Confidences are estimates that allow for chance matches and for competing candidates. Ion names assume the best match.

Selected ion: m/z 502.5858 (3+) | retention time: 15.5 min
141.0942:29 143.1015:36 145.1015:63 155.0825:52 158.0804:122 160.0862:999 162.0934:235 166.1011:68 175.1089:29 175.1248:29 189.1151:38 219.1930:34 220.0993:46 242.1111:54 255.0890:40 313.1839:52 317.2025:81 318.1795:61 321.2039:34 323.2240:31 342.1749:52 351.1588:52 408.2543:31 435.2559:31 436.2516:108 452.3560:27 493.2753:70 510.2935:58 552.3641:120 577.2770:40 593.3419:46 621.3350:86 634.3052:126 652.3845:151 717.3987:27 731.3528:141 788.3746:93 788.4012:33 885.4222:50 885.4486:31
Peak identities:
* 342.1749 = y3-NH3+
* 436.2516 = b1+
* 493.2753 = b2+
* 577.2770 = y5+
* 593.3419 = a3+
* 621.3350 = b3+
* 634.3052 = y6+
* 731.3528 = y7+
* 788.3746 = y8+
* 885.4222 = y9+
What it could be:
- [+304.2054]-MGQPGPGSMPSR | 0.99
Mass error: -5.1 ppm; Matched intensity: 23%; Backbone bonds with an ion: 7 of 11; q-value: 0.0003; Protein match: Ataxin-2 (Atxn2, O70305); Observed mass: 1504.736 Da

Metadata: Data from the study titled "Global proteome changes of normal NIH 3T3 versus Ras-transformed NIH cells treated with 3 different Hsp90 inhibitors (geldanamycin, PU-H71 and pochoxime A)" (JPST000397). Organism of origin: Mus musculus. Sample conditions: material: cultured fibroblast cells; time: 24 h treatment; medium: DMEM with 10% fetal bovine serum; mixed in run: normal NIH-3T3 and Ras-transformed NIH-3T3 cells treated with vehicle (DMSO), geldanamycin, PU-H71 or pochoxime A. For digestion, trypsin was used. MS/MS acquired on TripleTOF 5600.